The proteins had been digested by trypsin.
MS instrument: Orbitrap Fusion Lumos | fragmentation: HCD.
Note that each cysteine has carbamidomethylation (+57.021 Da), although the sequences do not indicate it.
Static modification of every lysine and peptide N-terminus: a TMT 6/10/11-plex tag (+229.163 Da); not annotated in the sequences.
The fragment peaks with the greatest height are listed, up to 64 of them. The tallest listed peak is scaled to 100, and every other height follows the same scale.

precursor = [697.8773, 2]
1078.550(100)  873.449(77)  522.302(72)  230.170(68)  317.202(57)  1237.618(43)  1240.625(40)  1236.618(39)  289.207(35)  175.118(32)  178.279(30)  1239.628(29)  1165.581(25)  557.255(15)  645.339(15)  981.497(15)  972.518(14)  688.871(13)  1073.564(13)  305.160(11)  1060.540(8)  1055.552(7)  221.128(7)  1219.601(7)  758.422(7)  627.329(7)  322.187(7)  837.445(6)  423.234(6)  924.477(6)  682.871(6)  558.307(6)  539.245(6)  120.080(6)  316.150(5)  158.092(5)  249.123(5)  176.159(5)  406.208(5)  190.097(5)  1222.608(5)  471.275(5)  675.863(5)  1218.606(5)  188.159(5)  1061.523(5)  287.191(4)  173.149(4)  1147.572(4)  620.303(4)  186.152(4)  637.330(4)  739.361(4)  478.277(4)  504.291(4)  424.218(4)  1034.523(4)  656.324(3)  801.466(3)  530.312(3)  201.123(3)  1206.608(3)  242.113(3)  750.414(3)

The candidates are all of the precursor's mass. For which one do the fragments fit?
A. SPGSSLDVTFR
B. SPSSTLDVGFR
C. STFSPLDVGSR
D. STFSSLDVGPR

Candidate A: SPGSSLDVTFR. Matching b and y ions: 18 for A, 7 for B, 3 for C and 3 for D.

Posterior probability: 99%
Interpreted peaks: 120.08 = imm F | 158.09 = y1-NH3 | 175.12 = y1 | 201.12 = internal-SL | 221.13 = internal-TF-CO | 230.17 = intact tag | 242.11 = internal-PGS | 249.12 = internal-TF | 289.21 = a1 | 305.16 = y2-NH3 | 316.15 = internal-SLD | 317.20 = b1 | 322.19 = y2 | 406.21 = y3-NH3 | 423.23 = y3 | 471.28 = b3 | 504.29 = y4-H2O | 522.30 = y4 | 530.31 = a4 | 557.26 = internal-PGSSLD | 558.31 = b4 | 620.30 = y5-NH3 | 627.33 = b5-H2O | 637.33 = y5 | 645.34 = b5 | 688.87 = precursor-H2O^2 | 750.41 = y6 | 758.42 = b6 | 837.45 = y7 | 873.45 = b7 | 924.48 = y8 | 972.52 = b8 | 981.50 = y9 | 1055.55 = b9-H2O | 1060.54 = y10-H2O | 1061.52 = y10-NH3 | 1073.56 = b9 | 1078.55 = y10